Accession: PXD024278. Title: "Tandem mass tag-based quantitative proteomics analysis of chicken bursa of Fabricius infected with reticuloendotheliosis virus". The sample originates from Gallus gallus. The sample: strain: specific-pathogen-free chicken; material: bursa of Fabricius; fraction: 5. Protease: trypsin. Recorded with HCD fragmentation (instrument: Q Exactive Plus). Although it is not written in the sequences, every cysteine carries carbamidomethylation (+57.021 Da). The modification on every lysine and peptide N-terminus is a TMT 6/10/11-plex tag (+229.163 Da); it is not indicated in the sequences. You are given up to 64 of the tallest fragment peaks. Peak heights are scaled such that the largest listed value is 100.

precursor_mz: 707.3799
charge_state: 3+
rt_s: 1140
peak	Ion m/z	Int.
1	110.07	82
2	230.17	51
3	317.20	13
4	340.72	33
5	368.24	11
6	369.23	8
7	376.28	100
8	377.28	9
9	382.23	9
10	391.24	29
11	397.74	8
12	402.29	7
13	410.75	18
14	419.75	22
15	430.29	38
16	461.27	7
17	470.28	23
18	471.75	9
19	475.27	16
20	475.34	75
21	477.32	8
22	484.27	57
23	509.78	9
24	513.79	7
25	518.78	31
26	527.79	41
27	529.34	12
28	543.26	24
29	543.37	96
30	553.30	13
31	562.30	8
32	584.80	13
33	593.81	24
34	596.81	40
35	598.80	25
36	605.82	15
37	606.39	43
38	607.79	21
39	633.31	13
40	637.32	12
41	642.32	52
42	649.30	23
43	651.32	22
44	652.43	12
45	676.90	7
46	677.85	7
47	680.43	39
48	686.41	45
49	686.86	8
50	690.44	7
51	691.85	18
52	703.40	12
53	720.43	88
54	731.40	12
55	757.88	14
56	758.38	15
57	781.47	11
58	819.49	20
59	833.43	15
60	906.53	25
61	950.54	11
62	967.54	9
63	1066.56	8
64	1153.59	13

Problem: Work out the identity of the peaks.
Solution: 110.07 (imm H) | 230.17 (intact tag) | 317.20 (b1+) | 340.72 (b4++) | 376.28 (y1+) | 382.23 (b5-H2O++) | 391.24 (b5++) | 402.29 (a2+) | 410.75 (b6-H2O++) | 419.75 (b6++) | 430.29 (b2+) | 475.27 (b7-H2O++) | 475.34 (y2+) | 484.27 (b7++) | 518.78 (b8-H2O++) | 527.79 (b8++) | 543.37 (b3+) | 598.80 (b9-H2O++) | 606.39 (y3+) | 633.31 (y9-NH3++) | 642.32 (b10-H2O++) | 651.32 (b10++) | 652.43 (a4+) | 680.43 (b4+) | 691.85 (b11-H2O++) | 703.40 (y4-NH3+) | 720.43 (y4+) | 757.88 (b12++) | 758.38 (b12++ isotope) | 781.47 (b5+) | 819.49 (y5+) | 906.53 (y6+) | 967.54 (b7+) | 1066.56 (y7+) | 1153.59 (y8+)

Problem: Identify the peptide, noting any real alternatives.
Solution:
#1 SIIHTGESCSVNMVK, probability 99%

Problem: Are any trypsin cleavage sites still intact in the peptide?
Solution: Missed sites: 0.

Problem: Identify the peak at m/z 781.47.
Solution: mz=781.47; ion=b5+; description=the first 5 residues (SIIHT), charge 1+

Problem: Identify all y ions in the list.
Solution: y1, y2, y3, y4, y5, y6, y7 and y8.

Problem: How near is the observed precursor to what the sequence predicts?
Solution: The m/z calculates to 707.3797, so the error is +0.3 ppm.